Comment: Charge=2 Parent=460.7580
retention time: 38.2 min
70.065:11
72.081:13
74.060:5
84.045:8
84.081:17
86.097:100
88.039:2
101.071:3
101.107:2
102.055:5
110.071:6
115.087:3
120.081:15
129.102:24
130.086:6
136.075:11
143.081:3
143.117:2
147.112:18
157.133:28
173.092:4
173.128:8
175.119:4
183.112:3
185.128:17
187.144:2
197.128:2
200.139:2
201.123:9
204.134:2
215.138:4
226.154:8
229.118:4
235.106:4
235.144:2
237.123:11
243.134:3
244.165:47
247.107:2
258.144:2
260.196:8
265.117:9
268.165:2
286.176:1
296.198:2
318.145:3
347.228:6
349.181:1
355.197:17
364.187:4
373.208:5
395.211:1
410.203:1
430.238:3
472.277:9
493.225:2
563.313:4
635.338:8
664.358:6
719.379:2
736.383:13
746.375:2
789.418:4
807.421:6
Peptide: LATYVEPK (99%)
Modified residues: none
Calculated mass: 919.5015 Da
Error: -0.0 ppm
Share of listed intensity explained: 79%
Bond coverage: 7 of 7
Source protein: Sodium/hydrogen exchanger (MEDL_48124, A0A8S3U0U7)
Interpreted peaks: [(86.097, "immonium L/I"), (244.165, "y2+"), (157.133, "a2+"), (129.102, "y1-H2O+"), (147.112, "y1+"), (84.081, "immonium K-NH3"), (185.128, "b2+"), (355.197, "y3-H2O+"), (72.081, "immonium V"), (736.383, "y6+"), (136.075, "immonium Y"), (70.065, "immonium P"), (237.123, "internal-TY-CO"), (265.117, "internal-TY"), (201.123, "internal-VE-CO"), (472.277, "y4+"), (635.338, "y5+"), (84.045, "immonium E-H2O"), (226.154, "y2-H2O+"), (130.086, "y1-NH3+"), (807.421, "y7+"), (373.208, "y3+"), (74.060, "immonium T"), (102.055, "immonium E"), (789.418, "y7-H2O+"), (173.092, "internal-AT"), (364.187, "internal-TYV"), (229.118, "internal-VE"), (101.107, "immonium K"), (247.107, "internal-TY-H2O"), (268.165, "b3-H2O+"), (493.225, "internal-TYVE"), (395.211, "y7-H2O++"), (286.176, "b3+")]

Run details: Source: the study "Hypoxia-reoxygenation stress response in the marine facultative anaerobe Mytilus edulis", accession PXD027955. Sample source (organism): Mytilus edulis. Conditions of this sample: material: digestive gland mitochondria; extract: phosphoprotein enrichment; treatment: normoxic control. The digesting enzyme was trypsin. Spectra from Q Exactive.